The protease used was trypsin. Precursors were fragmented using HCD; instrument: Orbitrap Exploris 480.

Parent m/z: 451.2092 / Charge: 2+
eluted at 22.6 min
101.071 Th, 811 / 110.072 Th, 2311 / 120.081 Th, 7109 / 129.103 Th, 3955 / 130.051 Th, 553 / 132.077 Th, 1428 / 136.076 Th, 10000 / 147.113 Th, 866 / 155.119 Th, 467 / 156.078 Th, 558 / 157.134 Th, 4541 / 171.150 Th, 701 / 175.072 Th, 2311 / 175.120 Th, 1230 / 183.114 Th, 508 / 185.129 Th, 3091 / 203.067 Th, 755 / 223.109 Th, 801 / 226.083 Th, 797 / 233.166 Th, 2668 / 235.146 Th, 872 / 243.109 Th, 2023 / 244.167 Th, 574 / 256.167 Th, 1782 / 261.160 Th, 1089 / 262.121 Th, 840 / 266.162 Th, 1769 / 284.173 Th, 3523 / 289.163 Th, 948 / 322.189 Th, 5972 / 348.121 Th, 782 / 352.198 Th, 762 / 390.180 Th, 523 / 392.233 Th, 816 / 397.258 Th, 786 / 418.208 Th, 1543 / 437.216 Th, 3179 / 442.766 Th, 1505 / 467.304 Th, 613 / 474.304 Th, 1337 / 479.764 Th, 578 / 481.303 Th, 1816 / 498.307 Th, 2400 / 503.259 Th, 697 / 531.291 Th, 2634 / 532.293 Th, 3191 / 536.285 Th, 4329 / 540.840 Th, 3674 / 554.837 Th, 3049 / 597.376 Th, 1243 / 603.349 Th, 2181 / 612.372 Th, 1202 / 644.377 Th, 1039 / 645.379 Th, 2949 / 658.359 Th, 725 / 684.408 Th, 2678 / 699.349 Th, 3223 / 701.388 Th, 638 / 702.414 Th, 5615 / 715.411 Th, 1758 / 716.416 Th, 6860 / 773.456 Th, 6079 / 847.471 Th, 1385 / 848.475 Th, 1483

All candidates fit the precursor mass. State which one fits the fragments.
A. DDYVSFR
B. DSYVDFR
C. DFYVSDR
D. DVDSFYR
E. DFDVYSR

B, which is DSYVDFR. Matches among the b and y ions: 2 for A, 6 for B, 1 for C, 1 for D and 1 for E.

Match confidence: almost certain
Peak identities:
mz,ion
175.120,y1
322.189,y2
437.216,y3
536.285,y4
699.349,y5
203.067,b2
348.121,b3-H2O
175.072,a2
120.081,imm F
136.076,imm Y
Probable second peptide in the scan: LFNQYSVTIHK [z=3] - y1 147.113, b2 261.160, y2 284.173, y3 397.258, y4 498.307, b4 503.259, y5 597.376, y6 684.408, y7 847.471